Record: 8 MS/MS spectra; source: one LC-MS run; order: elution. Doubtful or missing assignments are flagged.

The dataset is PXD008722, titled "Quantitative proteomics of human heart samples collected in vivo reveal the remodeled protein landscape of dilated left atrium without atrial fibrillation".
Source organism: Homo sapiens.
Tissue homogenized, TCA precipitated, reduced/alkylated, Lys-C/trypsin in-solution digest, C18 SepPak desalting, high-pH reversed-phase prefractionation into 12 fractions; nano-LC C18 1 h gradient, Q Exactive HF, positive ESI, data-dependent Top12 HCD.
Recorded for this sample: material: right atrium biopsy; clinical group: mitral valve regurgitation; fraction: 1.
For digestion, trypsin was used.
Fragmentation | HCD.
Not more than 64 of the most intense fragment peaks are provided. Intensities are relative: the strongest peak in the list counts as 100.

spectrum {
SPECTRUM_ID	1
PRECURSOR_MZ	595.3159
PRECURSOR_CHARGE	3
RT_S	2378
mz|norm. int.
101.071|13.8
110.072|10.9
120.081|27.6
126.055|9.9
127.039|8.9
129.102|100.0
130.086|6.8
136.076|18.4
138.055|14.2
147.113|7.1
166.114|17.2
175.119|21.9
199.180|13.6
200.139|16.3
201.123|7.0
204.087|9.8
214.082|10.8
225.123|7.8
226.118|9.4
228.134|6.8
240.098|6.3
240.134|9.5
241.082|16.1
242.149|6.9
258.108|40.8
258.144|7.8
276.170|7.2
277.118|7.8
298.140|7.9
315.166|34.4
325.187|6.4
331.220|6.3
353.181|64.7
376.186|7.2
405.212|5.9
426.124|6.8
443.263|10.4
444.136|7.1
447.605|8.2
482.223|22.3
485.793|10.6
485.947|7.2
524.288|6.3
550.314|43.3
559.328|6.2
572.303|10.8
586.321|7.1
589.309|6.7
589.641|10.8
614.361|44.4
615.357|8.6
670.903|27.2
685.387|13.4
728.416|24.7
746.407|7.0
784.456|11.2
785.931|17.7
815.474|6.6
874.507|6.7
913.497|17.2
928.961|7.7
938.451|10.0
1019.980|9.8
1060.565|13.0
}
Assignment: (fo)-ANDDLKENIAIVERR
P(correct): 0.75
Close rivals: something unlisted - 0.25
Peaks accounted for: 175.12 [y1]; 331.22 [y2]; 166.11 [y2^2+]; 559.33 [y4]; 485.79 [y8^2+]; 550.31 [y9^2+]; 614.36 [y10^2+]; 670.90 [y11^2+]; 728.42 [y12^2+]; 485.95 [y12^3+]; 785.93 [y13^2+]; 524.29 [y13^3+]; 214.08 [b2]; 444.14 [b4]; 426.12 [b4-H2O]; 589.31 [prec-H2O^3+]; 589.64 [prec-NH3^3+]

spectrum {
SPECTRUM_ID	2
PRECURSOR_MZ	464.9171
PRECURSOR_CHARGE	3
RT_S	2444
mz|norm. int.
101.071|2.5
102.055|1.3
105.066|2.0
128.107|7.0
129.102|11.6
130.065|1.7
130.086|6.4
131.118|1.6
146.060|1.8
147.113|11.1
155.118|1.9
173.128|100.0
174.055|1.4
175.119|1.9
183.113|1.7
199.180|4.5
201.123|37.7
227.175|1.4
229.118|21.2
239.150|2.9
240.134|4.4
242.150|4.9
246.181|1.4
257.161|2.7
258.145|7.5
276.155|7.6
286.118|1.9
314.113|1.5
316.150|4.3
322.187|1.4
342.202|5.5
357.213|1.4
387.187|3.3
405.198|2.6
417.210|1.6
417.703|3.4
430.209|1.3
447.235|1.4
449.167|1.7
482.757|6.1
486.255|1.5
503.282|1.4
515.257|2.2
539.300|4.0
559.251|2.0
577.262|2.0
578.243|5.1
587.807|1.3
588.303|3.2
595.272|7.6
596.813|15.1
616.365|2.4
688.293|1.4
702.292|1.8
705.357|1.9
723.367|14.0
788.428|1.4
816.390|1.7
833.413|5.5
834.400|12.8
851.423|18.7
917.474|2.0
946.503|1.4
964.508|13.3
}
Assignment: SIDLIQKW(kyn)EEK
P(correct): 0.90
Matched intensity: 87% | Bonds covered: 9 of 10
Peaks accounted for: 147.11 [y1]; 276.16 [y2]; 405.20 [y3]; 595.27 [y4]; 723.37 [y5]; 851.42 [y6]; 964.51 [y7]; 482.76 [y7^2+]; 539.30 [y8^2+]; 596.81 [y9^2+]; 201.12 [b2]; 316.15 [b3]; 129.10 [y1-H2O]; 130.09 [y1-NH3]; 258.15 [y2-H2O]; 387.19 [y3-H2O]; 577.26 [y4-H2O]; 578.24 [y4-NH3]; 705.36 [y5-H2O]; 833.41 [y6-H2O]; 834.40 [y6-NH3]; 417.21 [y6-H2O^2+]; 417.70 [y6-NH3^2+]; 946.50 [y7-H2O]; 587.81 [y9-H2O^2+]; 588.30 [y9-NH3^2+]; 183.11 [b2-H2O]; 173.13 [a2]; 199.18 [internal LI-CO]; 227.18 [internal LI]; 229.12 [internal ID]; 242.15 [internal IQ]; 257.16 [internal QK]; 342.20 [internal IDL]; 447.24 [internal QKW(kyn)]; 449.17 [internal W(kyn)EE]; 101.07 [Imm-Q]; 102.06 [Imm-E]

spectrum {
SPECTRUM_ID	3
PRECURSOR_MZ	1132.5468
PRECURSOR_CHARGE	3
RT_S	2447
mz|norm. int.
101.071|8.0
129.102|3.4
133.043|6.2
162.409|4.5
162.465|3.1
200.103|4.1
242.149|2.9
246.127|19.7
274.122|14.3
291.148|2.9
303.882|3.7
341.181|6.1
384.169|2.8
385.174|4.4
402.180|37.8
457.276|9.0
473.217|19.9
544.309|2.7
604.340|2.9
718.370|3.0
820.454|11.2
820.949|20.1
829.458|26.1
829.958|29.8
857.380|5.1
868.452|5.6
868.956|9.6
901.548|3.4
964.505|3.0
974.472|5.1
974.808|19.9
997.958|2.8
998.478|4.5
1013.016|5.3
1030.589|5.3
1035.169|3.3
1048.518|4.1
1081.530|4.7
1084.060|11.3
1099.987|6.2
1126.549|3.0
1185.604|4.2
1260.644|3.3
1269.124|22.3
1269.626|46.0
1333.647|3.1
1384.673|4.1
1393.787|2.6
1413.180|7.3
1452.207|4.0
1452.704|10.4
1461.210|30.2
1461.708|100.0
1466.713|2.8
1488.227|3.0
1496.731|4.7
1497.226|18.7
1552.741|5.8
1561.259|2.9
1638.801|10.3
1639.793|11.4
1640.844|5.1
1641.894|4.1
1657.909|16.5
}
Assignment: C(cam)LQAPGTEPGEQTPEGARELSPLQESSSPGGVK as its M+2 isotope
P(correct): 0.85
Close rivals: something unlisted - 0.15
Matched intensity: 57% | Bonds covered: 10 of 32
Peaks accounted for: 457.28 [y5]; 544.31 [y6]; 718.37 [y8]; 1185.60 [y12]; 1013.02 [y20^2+]; 1269.12 [y25^2+]; 1333.65 [y26^2+]; 1461.21 [y29^2+]; 1496.73 [y30^2+]; 274.12 [b2]; 402.18 [b3]; 473.22 [b4]; 857.38 [b8]; 129.10 [y1-H2O]; 1452.21 [y29-H2O^2+]; 1452.70 [y29-NH3^2+]; 384.17 [b3-H2O]; 133.04 [a1]; 246.13 [a2]; 385.17 [internal PGTE]; 101.07 [Imm-Q]; 1269.63 [y25^2+ isotope]; 1461.71 [y29^2+ isotope]; 1497.23 [y30^2+ isotope]

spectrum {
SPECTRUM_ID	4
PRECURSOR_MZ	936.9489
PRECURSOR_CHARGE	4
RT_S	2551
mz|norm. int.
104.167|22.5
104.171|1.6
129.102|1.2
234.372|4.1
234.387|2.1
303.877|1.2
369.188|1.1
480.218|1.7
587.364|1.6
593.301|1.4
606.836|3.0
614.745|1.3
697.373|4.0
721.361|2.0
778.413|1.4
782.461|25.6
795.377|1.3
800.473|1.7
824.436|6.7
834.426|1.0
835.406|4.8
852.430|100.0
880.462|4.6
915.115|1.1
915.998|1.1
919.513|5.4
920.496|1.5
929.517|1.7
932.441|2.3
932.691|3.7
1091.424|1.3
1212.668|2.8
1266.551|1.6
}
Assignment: YC(cam)C(cam)EHLLDHITNNQDFKGSAGAPSVENVKNGIR as its M+1 isotope
P(correct): 0.90
Matched intensity: 13% | Bonds covered: 8 of 32
Peaks accounted for: 587.36 [y5]; 800.47 [y7]; 929.52 [y8]; 1212.67 [y11]; 606.84 [y11^2+]; 778.41 [y16^2+]; 916.00 [y18^2+]; 1091.42 [b8]; 614.75 [b9^2+]; 1266.55 [b22^2+]; 697.37 [y14-H2O^2+]; 932.44 [prec-NH3^4+]; 932.69 [prec-NH3^4+ isotope]

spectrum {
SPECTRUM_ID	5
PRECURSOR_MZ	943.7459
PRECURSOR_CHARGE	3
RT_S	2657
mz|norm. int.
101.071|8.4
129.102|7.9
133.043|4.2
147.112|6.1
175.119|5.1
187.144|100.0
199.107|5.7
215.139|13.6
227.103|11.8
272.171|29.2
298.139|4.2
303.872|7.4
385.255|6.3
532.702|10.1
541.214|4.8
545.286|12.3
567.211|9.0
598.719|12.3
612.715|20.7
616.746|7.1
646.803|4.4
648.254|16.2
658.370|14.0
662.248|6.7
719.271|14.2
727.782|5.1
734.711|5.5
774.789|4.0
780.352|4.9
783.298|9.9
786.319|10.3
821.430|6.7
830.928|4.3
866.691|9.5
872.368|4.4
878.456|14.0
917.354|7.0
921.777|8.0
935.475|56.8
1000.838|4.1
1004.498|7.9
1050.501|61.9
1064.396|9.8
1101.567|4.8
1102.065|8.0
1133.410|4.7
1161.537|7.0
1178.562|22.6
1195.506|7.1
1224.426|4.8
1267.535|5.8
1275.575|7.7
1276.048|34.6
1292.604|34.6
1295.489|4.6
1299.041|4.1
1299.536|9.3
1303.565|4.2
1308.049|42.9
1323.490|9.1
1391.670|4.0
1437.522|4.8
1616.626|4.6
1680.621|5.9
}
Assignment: TIPEAC(cam)RGDM(ox)MC(cam)VNQN(deam)GGYLC(cam)IPR
P(correct): 0.55
Close rivals: TIPEAC(cam)RGDMM(ox)C(cam)VNQN(deam)GGYLC(cam)IPR - 0.45
The fragments leave the site open.
Peaks accounted for (best match): 175.12 [y1]; 272.17 [y2]; 385.26 [y3]; 545.29 [y4]; 658.37 [y5]; 821.43 [y6]; 878.46 [y7]; 935.48 [y8]; 1050.50 [y9]; 1178.56 [y10]; 1292.60 [y11]; 646.80 [y11^2+]; 1391.67 [y12]; 1308.05 [y22^2+]; 872.37 [y22^3+]; 215.14 [b2]; 1161.54 [y10-NH3]; 1275.58 [y11-NH3]; 1276.05 [y22-CH4SO^2+]; 1299.04 [y22-H2O^2+]; 1299.54 [y22-NH3^2+]; 187.14 [a2]; 199.11 [internal PE-CO]; 227.10 [internal PE]; 298.14 [internal PEA]; 101.07 [Imm-Q]; 133.04 [Imm-C(cam)]

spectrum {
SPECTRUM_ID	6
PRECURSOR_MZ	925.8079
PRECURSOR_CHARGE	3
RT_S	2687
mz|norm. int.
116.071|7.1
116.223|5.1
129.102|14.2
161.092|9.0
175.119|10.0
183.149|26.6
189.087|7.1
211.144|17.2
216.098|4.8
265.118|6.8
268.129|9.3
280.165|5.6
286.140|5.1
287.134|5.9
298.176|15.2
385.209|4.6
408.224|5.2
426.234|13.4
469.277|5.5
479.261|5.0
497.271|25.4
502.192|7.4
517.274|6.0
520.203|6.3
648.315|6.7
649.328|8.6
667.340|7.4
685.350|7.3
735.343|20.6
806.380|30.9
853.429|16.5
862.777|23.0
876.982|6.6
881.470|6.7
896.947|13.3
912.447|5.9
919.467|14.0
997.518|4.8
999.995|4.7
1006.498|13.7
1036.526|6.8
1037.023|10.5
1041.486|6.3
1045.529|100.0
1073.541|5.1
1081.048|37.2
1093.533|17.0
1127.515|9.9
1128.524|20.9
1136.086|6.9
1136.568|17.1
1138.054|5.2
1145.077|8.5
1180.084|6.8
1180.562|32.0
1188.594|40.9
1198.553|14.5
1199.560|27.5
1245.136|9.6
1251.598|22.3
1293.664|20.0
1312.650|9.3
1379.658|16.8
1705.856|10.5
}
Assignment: STPLSQAPSLSPTKQASSSLASMNVER as its M+1 isotope
P(correct): 0.99
Matched intensity: 77% | Bonds covered: 19 of 26
Peaks accounted for: 175.12 [y1]; 517.27 [y4]; 648.32 [y5]; 735.34 [y6]; 806.38 [y7]; 919.47 [y8]; 1006.50 [y9]; 1093.53 [y10]; 1180.56 [y11]; 1251.60 [y12]; 1379.66 [y13]; 1705.86 [y16]; 853.43 [y16^2+]; 896.95 [y17^2+]; 1045.53 [y20^2+]; 1081.05 [y21^2+]; 1145.08 [y22^2+]; 1188.59 [y23^2+]; 1245.14 [y24^2+]; 1293.66 [y25^2+]; 862.78 [y25^3+]; 189.09 [b2]; 286.14 [b3]; 685.35 [b7]; 287.13 [y2-NH3]; 1036.53 [y20-H2O^2+]; 1037.02 [y20-NH3^2+]; 1136.57 [y22-NH3^2+]; 1180.08 [y23-NH3^2+]; 268.13 [b3-H2O]; 667.34 [b7-H2O]; 161.09 [a2]; 183.15 [internal PL-CO]; 211.14 [internal PL]; 216.10 [internal SQ]; 280.17 [internal PLS-H2O]; 298.18 [internal PLS]; 385.21 [internal PSLS]; 426.23 [internal PLSQ]; 497.27 [internal PLSQA]

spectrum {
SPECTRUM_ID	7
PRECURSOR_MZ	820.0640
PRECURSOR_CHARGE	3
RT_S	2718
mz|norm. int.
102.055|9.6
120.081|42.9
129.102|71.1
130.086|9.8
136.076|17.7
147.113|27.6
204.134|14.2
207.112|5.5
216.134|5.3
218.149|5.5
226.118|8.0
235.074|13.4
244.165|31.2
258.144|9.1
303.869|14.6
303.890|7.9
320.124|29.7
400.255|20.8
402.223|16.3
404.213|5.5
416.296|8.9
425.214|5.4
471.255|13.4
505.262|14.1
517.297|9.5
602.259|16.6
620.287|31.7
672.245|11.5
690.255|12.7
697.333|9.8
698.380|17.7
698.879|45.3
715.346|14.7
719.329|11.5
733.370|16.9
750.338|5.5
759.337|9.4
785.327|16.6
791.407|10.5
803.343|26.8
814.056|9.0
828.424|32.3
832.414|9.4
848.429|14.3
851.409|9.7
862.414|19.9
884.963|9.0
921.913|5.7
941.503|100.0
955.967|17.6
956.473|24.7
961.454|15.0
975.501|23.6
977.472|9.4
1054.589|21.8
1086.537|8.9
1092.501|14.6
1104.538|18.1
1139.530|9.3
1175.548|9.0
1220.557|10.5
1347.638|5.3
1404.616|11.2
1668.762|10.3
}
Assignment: C(pyrocam)MADKTLPEC(cam)SKLPNNVLQEK
P(correct): 0.35
Close rivals: something unlisted - 0.65
Peaks accounted for: 147.11 [y1]; 404.21 [y3]; 517.30 [y4]; 941.50 [y8]; 471.26 [y8^2+]; 1054.59 [y9]; 828.42 [y14^2+]; 884.96 [y15^2+]; 690.26 [b6]; 803.34 [b7]; 759.34 [b13^2+]; 921.91 [b16^2+]; 129.10 [y1-H2O]; 130.09 [y1-NH3]; 258.14 [y2-H2O]; 672.25 [b6-H2O]; 785.33 [b7-H2O]; 750.34 [b13-H2O^2+]; 814.06 [prec-H2O^3+]; 425.21 [internal PNNV]; 602.26 [internal PEC(cam)SK]; 715.35 [internal PEC(cam)SKL]; 102.06 [Imm-E]

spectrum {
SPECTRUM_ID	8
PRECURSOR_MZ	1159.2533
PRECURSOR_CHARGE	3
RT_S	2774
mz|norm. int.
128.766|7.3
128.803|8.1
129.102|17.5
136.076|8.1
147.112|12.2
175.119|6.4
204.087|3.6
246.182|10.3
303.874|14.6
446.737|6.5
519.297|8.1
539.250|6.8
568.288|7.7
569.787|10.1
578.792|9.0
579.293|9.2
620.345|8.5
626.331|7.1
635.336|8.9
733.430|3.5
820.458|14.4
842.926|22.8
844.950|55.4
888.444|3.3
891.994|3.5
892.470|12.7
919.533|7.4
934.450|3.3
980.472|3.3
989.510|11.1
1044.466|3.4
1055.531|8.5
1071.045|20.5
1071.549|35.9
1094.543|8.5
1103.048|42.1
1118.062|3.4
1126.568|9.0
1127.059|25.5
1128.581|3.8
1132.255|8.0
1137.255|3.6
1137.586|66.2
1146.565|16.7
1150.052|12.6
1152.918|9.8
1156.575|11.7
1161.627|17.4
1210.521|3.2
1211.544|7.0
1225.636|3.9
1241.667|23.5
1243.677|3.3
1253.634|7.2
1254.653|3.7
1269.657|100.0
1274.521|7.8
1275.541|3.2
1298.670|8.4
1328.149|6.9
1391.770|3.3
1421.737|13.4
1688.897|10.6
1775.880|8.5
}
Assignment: GQPREPQVYTLPPSQEEM(ox)TKNQVSLTC(cam)LVK as its M+2 isotope
P(correct): 0.85
Close rivals: something unlisted - 0.15
Matched intensity: 62% | Bonds covered: 13 of 29
Peaks accounted for: 147.11 [y1]; 246.18 [y2]; 519.30 [y4]; 620.35 [y5]; 733.43 [y6]; 820.46 [y7]; 919.53 [y8]; 1161.63 [y10]; 1103.05 [y19^2+]; 568.29 [b5]; 892.47 [b8]; 446.74 [b8^2+]; 1055.53 [b9]; 1156.58 [b10]; 578.79 [b10^2+]; 1269.66 [b11]; 635.34 [b11^2+]; 129.10 [y1-H2O]; 1071.05 [y19-CH4SO^2+]; 1094.54 [y19-NH3^2+]; 569.79 [b10-H2O^2+]; 626.33 [b11-H2O^2+]; 1128.58 [a10]; 1241.67 [a11]; 1137.26 [prec-CH4SO^3+]; 1152.92 [prec-NH3^3+]; 539.25 [internal PPSQE]; 136.08 [Imm-Y]; 579.29 [b10^2+ isotope]; 1071.55 [y19-CH4SO^2+ isotope]; 1137.59 [prec-CH4SO^3+ isotope]